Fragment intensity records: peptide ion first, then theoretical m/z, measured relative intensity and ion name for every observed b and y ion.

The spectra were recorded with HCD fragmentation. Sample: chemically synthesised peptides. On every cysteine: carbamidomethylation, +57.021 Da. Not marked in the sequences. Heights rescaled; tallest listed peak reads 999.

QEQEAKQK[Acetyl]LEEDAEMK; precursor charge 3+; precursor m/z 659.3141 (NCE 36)
147.113	939	y1
258.108	450	b2
278.153	999	y2
407.196	130	y3
478.233	480	y4
593.260	390	y5
722.303	410	y6
731.366	110	y12^2
842.400	410	b7
851.345	659	y7
964.429	450	y8
1134.535	380	y9

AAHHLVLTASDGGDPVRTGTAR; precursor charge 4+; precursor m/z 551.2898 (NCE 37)
143.081	20	b2
175.119	140	y1
265.645	30	b5^2
280.140	50	b3
315.180	50	b6^2
371.722	50	b7^2
404.225	30	y4
417.199	120	b4
422.245	30	b8^2
429.251	999	y8^2
505.273	50	y5
515.275	30	y10^2
530.283	220	b5
543.786	490	y11^2
601.300	180	y12^2
629.352	240	b6
644.816	310	y13^2
680.334	210	y14^2
721.855	40	b15^2
730.858	100	y15^2
742.436	70	b7
787.400	40	y16^2

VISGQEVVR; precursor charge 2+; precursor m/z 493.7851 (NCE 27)
175.119	80	y1
213.160	450	b2
274.187	30	y2
300.192	50	b3
373.256	40	y3
387.709	30	y7^2
485.272	140	b5
502.298	70	y4
614.314	10	b6
630.357	30	y5
687.378	120	y6
774.410	999	y7
887.495	20	y8

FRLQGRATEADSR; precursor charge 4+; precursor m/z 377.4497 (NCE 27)
152.592	20	b2^2
175.119	100	y1
189.093	20	y3^2
224.611	30	y4^2
262.151	989	y2
304.177	140	b2
310.847	20	b8^3
353.861	10	b9^3
377.178	899	y3
379.725	60	b6^2
415.243	30	b7^2
417.261	40	b3
448.215	190	y4
453.908	80	y12^3
465.767	509	b8^2
481.736	110	y9^2
530.288	999	b9^2
545.765	20	y10^2
565.807	130	b10^2
602.307	20	y11^2

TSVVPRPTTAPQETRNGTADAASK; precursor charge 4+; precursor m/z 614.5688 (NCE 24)
189.087	210	b2
288.155	97	b3
376.219	16	y4
387.224	81	b4
482.571	97	y14^3
546.276	16	y11^2
610.797	97	y12^2
690.351	838	y20^3
723.373	644	y21^3
756.396	999	y22^3
785.407	193	y23^3
1010.563	16	b10

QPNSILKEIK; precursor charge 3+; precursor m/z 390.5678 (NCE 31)
147.113	766	y1
259.171	82	y4^2
260.197	848	y2
315.713	287	y5^2
389.239	452	y3
415.771	192	y7^2
472.792	96	y8^2
512.295	68	b9^2
517.334	876	y4
521.319	68	y9^2
630.419	999	y5
743.503	123	y6
830.535	123	y7
944.578	55	y8

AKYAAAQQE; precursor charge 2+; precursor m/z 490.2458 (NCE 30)
148.060	999	y1
200.139	710	b2
276.119	932	y2
352.690	488	b7^2
363.203	244	b3
404.178	189	y3
416.719	100	b8^2
434.240	843	b4
475.215	122	y4
505.277	788	b5
546.252	155	y5
576.314	766	b6
704.373	733	b7
780.352	200	y7
832.431	300	b8

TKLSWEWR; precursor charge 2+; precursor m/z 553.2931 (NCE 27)
175.119	50	y1
230.150	400	b2
343.234	150	b3
361.198	130	y2
430.266	40	b4
490.241	60	y3
502.769	180	y7^2
676.320	120	y4
745.388	40	b6
763.352	529	y5
876.436	999	y6

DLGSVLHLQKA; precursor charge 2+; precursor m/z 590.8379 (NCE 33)
218.150	679	y2
229.118	999	b2
286.140	380	b3
298.679	30	y5^2
346.208	180	y3
355.221	60	y6^2
373.172	230	b4
404.756	60	y7^2
448.272	120	y8^2
459.293	230	y4
472.240	70	b5
476.782	440	y9^2
533.324	150	y10^2
546.314	20	b10^2
585.324	40	b6
596.352	390	y5
709.436	260	y6
722.383	110	b7
808.504	130	y7
835.467	80	b8
895.536	110	y8
952.557	589	y9
963.526	110	b9

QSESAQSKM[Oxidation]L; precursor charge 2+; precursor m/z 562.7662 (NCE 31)
132.102	241	y1
216.098	436	b2
279.137	999	y2
407.232	448	y3
494.264	919	y4
497.219	505	b9^2
622.323	528	y5
693.360	276	y6
780.392	528	y7
846.395	253	b8
909.435	356	y8
996.467	344	y9

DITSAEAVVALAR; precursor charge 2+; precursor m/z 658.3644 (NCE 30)
175.119	70	y1
229.118	749	b2
246.156	130	y2
330.166	290	b3
359.240	200	y3
430.277	370	y4
488.235	50	b5
529.346	579	y5
628.414	549	y6
688.315	120	b7
699.451	749	y7
828.494	999	y8
899.531	689	y9
986.563	829	y10
1087.611	769	y11

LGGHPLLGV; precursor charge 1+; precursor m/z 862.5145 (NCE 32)
171.113	40	b2
175.108	20	y2
288.192	170	y3
365.193	999	b4
401.276	30	y4
462.246	290	b5
498.329	719	y5
575.330	619	b6
635.388	50	y6
688.414	589	b7
692.409	30	y7
745.436	140	b8
749.430	30	y8